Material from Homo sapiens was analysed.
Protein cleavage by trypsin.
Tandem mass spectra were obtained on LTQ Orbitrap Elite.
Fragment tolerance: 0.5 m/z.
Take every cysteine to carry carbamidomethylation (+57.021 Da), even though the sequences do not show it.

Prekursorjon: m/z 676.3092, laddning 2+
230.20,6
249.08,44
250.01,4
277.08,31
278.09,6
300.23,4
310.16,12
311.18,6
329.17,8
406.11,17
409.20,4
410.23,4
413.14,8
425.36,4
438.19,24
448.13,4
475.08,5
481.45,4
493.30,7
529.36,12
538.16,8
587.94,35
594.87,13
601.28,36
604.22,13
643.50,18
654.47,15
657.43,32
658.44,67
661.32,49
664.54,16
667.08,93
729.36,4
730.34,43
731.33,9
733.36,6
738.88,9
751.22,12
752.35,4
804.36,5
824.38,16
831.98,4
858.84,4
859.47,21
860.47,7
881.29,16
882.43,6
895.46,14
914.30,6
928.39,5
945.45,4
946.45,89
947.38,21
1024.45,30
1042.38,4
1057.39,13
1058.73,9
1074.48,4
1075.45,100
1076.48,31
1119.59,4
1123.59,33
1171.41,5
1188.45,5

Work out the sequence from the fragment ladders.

The 2+ precursor at m/z 676.3092 corresponds to a neutral mass of 1350.604 Da.

In the y series, reading runs from the C-terminus and begins at water plus a proton (19.018):
y2 310.16: +291.14 = a gap (could be C(+57.02) + M, or K/Q + Y, in either order)
y3 438.19: +128.03 = K/Q
y4 601.28: +163.09 = Y
y5 730.34: +129.06 = E
y6 859.47: +129.13 = E
y7 946.45: +86.98 = S
y8 1075.45: +129.00 = E
y9 1188.45: +113.00 = L/I
End of the y ladder to MH+: 163.16 = Y

From the N-terminus, the b series, with one proton (1.007) as its origin:
b2 277.08: +276.07 = a gap (could be E + F, or E + M(+15.99), or L/I + Y, in either order)
b3 406.11: +129.03 = E
b4 493.30: +87.19 = S
b6 751.22: +257.92 = tentatively E + E
b7 914.30: +163.08 = Y
b8 1042.38: +128.08 = K/Q
Between the last b ion and the whole peptide (MH+ - H2O): 291.22 = a gap (could be C(+57.02) + M, or K/Q + Y, in either order)

Result: YLESEEY(K/Q)(291.14 Da), incomplete where a mass is shown. Read L as L or I.

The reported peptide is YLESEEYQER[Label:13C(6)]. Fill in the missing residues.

- ER[Label:13C(6)]: calculated 291.164, observed 291.14
The peptide's calculated mass is 1350.604 Da.

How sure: high, 99%
Peaks accounted for: a2 (249.08); b2 (277.08); y2 (310.16); b3 (406.11); y3 (438.19); b4-H2O (475.08); b4 (493.30); y8-H2O++ (529.36); y8++ (538.16); y9++ (594.87); y4 (601.28); b5-H2O (604.22); precursor-H2O++ (667.08); y5 (730.34); y5 isotope (731.33); b6-H2O (733.36); b6 (751.22); b6 isotope (752.35); y6 (859.47); y6 isotope (860.47); b7 (914.30); y7-H2O (928.39); y7 (946.45); y7 isotope (947.38); b8-H2O (1024.45); b8 (1042.38); y8-H2O (1057.39); y8 (1075.45); y8 isotope (1076.48); y9 (1188.45)